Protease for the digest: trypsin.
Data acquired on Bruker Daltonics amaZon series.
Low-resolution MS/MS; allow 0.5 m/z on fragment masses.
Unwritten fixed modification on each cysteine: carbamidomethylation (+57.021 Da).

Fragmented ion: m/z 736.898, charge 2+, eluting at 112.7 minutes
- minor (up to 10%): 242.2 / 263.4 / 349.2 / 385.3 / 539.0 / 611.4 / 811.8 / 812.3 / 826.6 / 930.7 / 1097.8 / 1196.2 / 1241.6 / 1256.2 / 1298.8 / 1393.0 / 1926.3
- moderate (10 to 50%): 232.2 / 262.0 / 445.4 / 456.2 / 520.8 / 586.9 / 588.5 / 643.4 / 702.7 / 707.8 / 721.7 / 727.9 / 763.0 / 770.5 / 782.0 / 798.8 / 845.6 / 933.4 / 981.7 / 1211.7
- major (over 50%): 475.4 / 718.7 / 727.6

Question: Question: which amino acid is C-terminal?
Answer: Arginine [R].

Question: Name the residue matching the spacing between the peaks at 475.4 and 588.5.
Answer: The peaks are 113.1 apart, matching leucine or isoleucine (L/I) with residue mass 113.1.

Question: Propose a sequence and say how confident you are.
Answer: GLVDASDLNLNVSR
Confidence in the match: very high, 99%

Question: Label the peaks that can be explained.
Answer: {"727.6": "parent-H2O(2+)", "475.4": "y4", "588.5": "y5", "262.0": "y2", "702.7": "y6", "1211.7": "b12", "981.7": "b10-NH3", "456.2": "b5", "242.2": "a3", "930.7": "y8", "385.3": "b4", "1298.8": "b13"}

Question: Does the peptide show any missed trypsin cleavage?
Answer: None present.

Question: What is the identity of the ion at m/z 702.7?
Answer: The annotation at m/z 702.7 is y6, which stands for the last 6 residues (NLNVSR), charge 1+.

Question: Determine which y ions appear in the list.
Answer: y2, y4, y5, y6 and y8.